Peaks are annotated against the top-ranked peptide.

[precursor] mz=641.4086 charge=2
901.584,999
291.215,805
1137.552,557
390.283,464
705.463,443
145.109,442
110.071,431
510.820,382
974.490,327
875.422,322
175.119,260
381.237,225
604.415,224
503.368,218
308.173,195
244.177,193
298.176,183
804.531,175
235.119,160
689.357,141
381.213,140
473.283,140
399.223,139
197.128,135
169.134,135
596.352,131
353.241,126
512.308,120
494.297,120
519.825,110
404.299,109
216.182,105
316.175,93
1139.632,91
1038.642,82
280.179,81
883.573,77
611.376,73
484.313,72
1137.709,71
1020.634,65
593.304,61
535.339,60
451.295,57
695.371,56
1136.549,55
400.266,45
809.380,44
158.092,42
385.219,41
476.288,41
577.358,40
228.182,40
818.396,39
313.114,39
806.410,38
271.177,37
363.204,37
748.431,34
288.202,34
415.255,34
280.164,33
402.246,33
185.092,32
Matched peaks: y1 at 291.215; y2 at 390.283; y3 at 503.368; y4 at 604.415; y5 at 705.463; y6 at 804.531; y7 at 901.584; y7^2+ at 451.295; y8 at 1038.642; y8^2+ at 519.825; b1 at 244.177; b2 at 381.237; b4 at 577.358; y7-H2O at 883.573; y8-H2O at 1020.634; y8-H2O^2+ at 510.820; b4-H2O^2+ at 280.179; a1 at 216.182; internal PV-CO at 169.134; internal PV at 197.128; internal HP at 235.119; internal PVT-H2O at 280.164; internal PVT at 298.176; internal PVTT at 399.223; internal VTTL at 415.255; internal PVTTL at 512.308; internal PVTTLV at 611.376; H immonium at 110.071; tag ion at 145.109
Possible peptides:
1. (itraq4)-VHPVTTLVK(itraq4) 99%
Mods: an iTRAQ 4-plex tag on the N-terminus and an iTRAQ 4-plex tag on K9; Explained intensity: 64%; Bond coverage: 8 of 8; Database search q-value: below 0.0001; Source protein: L-lactate dehydrogenase C chain (Ldhc, P00342); Residues: 270-278; Organism: Mus musculus; Order taken from the database: none

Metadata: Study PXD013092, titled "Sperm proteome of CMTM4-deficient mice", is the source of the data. The sample under study is from Mus musculus. Sample details: material: sperm; itraq mix: Cmtm4 knockout and wild type. Enzymatic digestion was performed using trypsin. Tandem mass spectra were obtained on Q Exactive.